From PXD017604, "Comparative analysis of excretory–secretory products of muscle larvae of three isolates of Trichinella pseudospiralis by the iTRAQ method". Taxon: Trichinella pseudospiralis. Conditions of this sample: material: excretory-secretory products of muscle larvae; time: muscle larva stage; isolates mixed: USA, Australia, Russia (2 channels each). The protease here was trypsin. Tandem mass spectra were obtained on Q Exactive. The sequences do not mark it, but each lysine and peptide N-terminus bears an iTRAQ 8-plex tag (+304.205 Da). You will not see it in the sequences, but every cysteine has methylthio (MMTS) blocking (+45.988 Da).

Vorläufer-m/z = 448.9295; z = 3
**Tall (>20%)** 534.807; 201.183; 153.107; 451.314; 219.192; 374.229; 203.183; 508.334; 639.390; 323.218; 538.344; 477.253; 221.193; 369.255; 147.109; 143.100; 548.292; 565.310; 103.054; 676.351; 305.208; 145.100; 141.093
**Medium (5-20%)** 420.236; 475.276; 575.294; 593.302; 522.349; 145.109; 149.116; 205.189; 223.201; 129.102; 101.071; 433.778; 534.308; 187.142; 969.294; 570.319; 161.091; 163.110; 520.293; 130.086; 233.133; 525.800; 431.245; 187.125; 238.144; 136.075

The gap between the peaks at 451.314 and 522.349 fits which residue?
The match is alanine (A): gap 71.035, residue mass 71.037.

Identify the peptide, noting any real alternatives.
DGAQFAK 99%

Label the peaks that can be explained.
| m/z | ion |
|---|---|
| 101.071 | imm. Q |
| 305.208 | tag ion |
| 420.236 | b1 |
| 451.314 | y1 |
| 477.253 | b2 |
| 520.293 | a3 |
| 522.349 | y2 |
| 548.292 | b3 |
| 676.351 | b4 |

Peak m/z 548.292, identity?
m/z 548.292 is assigned as b3, that is, the first 3 residues (DGA), charge 1+.